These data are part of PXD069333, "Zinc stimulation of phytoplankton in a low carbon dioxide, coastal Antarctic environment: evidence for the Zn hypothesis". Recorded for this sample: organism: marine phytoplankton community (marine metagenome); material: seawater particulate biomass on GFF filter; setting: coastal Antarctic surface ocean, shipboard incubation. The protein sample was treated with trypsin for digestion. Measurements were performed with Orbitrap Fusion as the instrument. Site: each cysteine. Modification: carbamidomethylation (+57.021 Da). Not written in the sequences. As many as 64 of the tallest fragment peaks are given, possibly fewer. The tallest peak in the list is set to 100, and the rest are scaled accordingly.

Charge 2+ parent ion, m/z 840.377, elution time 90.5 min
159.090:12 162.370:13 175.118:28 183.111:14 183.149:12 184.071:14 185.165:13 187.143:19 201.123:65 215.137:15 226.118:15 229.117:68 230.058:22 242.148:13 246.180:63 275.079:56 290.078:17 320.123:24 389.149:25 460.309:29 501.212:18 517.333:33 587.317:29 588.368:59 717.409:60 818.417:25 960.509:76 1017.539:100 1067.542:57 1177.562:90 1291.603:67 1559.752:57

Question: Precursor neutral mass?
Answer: 1678.739 Da. Working: subtract the proton mass 1.00728 from the m/z, then multiply by 2.

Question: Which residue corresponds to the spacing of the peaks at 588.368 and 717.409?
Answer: The separation is 129.041, consistent with glutamate (E) at residue mass 129.043.

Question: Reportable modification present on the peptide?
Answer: None to report.

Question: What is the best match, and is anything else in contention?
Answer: VECNCGGWEAGTIVK [99%]

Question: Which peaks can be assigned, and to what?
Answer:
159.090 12 W immonium
162.370 13 n/a
175.118 28 n/a
183.111 14 n/a
183.149 12 n/a
184.071 14 n/a
185.165 13 n/a
187.143 19 int TI-CO
201.123 65 a2
215.137 15 int TI
226.118 15 n/a
229.117 68 b2
230.058 22 n/a
242.148 13 n/a
246.180 63 y2
275.079 56 int CN
290.078 17 int EC
320.123 24 n/a
389.149 25 b3
460.309 29 y4
501.212 18 n/a
517.333 33 y5
587.317 29 n/a
588.368 59 y6
717.409 60 y7
818.417 25 n/a
960.509 76 y9
1017.539 100 y10
1067.542 57 n/a
1177.562 90 y11
1291.603 67 y12
1559.752 57 n/a

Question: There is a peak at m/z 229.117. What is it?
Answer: The peak at m/z 229.117 is assigned to b2, which represents the first 2 residues (VE), charge 1+.

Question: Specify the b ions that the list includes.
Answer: b2 and b3.